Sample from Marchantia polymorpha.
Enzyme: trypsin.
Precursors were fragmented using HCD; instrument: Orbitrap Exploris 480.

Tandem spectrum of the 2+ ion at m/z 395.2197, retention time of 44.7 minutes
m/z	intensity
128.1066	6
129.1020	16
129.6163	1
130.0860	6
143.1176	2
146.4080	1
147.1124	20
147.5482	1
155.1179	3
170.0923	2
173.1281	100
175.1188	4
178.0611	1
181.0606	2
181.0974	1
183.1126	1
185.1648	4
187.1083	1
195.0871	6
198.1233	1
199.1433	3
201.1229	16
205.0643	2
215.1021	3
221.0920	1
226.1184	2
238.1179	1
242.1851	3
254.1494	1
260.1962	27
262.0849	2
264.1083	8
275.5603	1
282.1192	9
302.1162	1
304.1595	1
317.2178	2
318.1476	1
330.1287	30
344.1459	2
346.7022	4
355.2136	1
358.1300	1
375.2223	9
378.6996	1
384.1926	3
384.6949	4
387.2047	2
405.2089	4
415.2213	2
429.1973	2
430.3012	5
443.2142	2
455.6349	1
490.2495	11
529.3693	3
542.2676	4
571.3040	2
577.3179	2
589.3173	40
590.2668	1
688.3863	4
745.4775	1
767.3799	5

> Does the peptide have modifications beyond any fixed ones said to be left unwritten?
No, none.

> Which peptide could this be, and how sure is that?
TVVDDLK (prob. 99%)

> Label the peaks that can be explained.
129.1020 (y1-H2O); 130.0860 (y1-NH3); 147.1124 (y1); 173.1281 (a2); 183.1126 (b2-H2O); 187.1083 (int. VD-CO); 199.1433 (int. VV); 201.1229 (b2); 215.1021 (int. VD); 242.1851 (y2-H2O); 260.1962 (y2); 330.1287 (int. VDD); 344.1459 (int. DDL); 375.2223 (y3); 415.2213 (b4); 429.1973 (int. VVDD); 443.2142 (int. VDDL); 490.2495 (y4); 571.3040 (y5-H2O); 589.3173 (y5); 688.3863 (y6)

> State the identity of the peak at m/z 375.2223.
m/z 375.2223 is y3: the last 3 residues (DLK), charge 1+.